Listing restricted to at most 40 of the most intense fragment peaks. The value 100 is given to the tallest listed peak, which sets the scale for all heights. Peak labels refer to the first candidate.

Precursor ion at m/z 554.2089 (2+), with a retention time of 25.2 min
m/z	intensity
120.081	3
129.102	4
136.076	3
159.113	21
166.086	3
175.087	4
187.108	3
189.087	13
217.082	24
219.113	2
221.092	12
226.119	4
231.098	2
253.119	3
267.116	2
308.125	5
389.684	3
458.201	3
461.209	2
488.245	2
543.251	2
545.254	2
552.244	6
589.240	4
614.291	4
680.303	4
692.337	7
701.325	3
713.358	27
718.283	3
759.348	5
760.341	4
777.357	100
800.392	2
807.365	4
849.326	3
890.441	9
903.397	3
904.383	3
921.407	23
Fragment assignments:
- 458.201: y4
- 589.240: y5 +M
- 718.283: y6 +E
- 849.326: y7 +M
- 221.092: y4-NH3^2
- 231.098: a2
Proposed peptide: EEMEMTNSH (fairly confident)
Modifications: none
Calculated mass: 1106.4009 Da
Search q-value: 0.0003
Neutral mass: 1106.403 Da

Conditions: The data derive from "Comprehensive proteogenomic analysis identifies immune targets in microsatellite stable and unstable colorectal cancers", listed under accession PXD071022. Species sampled: Homo sapiens. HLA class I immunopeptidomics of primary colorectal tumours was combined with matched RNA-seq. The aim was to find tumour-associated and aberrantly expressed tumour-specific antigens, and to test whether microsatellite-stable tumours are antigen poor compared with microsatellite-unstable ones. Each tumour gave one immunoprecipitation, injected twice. Sample details: material: primary tumor tissue (large intestine); clinical group: colorectal adenocarcinoma; extract: HLA class I peptides (W6/32 immunoprecipitation). Sample preparation did not include digestion with a protease. Data acquired on Orbitrap Ascend.